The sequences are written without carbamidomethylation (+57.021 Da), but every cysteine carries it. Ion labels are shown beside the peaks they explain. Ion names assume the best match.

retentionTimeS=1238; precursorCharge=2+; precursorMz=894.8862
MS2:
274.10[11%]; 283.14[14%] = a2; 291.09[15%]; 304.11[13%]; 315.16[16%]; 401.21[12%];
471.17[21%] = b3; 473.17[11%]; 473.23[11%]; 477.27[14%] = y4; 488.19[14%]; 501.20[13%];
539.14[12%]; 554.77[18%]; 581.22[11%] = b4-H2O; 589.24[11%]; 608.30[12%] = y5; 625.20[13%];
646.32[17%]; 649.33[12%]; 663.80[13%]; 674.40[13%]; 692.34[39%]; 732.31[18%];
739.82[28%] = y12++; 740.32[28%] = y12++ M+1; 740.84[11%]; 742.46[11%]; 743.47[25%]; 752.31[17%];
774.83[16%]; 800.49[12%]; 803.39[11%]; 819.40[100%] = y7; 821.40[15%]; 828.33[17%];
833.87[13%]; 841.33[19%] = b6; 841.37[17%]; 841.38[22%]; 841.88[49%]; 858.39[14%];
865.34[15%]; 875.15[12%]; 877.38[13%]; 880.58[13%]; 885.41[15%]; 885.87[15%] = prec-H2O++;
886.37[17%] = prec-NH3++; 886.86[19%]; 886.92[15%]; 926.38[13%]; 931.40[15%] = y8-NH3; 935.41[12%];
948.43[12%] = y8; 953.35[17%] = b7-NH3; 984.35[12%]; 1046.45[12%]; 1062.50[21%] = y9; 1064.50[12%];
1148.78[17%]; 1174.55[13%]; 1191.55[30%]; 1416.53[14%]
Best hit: FYCQQNEPNMTTQK 0.99
Chemical formula: C75H113N21O26S2; Calculated mass: 1787.7607 Da; Explained intensity: 31%; Protein: Zinc finger MYM-type protein 2 (ZMYM2, Q9UBW7); Position in protein: 799-812; Observed mass: 1787.758 Da

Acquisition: Sample source (organism): Homo sapiens. Sample conditions: material: esophagogastric junction tissue. The digestion used trypsin. Spectra from autoflex.